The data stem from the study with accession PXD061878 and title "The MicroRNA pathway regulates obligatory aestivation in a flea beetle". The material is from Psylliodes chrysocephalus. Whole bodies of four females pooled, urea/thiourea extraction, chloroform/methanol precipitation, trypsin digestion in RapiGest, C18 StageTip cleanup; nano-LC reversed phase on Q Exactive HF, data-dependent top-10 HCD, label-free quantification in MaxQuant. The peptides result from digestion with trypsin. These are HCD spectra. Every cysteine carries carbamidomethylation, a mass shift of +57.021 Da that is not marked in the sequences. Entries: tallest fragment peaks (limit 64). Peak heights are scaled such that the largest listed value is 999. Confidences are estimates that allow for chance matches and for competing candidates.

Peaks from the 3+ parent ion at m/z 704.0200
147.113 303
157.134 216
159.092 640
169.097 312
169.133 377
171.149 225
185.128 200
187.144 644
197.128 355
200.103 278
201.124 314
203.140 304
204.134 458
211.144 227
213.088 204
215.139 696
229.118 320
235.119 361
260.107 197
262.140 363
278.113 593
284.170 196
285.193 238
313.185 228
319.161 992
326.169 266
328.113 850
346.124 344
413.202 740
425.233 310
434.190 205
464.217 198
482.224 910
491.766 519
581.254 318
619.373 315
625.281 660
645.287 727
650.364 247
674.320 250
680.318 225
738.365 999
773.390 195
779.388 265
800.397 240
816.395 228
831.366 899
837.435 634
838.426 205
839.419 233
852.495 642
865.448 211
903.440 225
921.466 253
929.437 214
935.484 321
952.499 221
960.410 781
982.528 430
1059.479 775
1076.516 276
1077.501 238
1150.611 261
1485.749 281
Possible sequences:
1) YNLPHPQAIFELDFFMK	highly likely
Modifications: none | Theoretical neutral mass: 2109.0394 Da | Error: -0.6 ppm | Intensity explained: 13% | Bonds covered: 7 of 16 | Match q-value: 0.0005 | Protein match: NAD-dependent protein deacetylase (PSYICH_LOCUS12715, A0A9P0GJQ4) | Location: 121-137 | Order not fixed by the main ion series: Y1-N2, L3-H5, P6-A8, L12-M16
Annotated peaks: 147.113 -> y1+ | 260.107 -> b2-H2O+ | 278.113 -> b2+ | 800.397 -> y6+ | 903.440 -> b8-H2O+ | 921.466 -> b8+ | 929.437 -> y7+ | 1059.479 -> y8-NH3+ | 1076.516 -> y8+ | 1485.749 -> y12+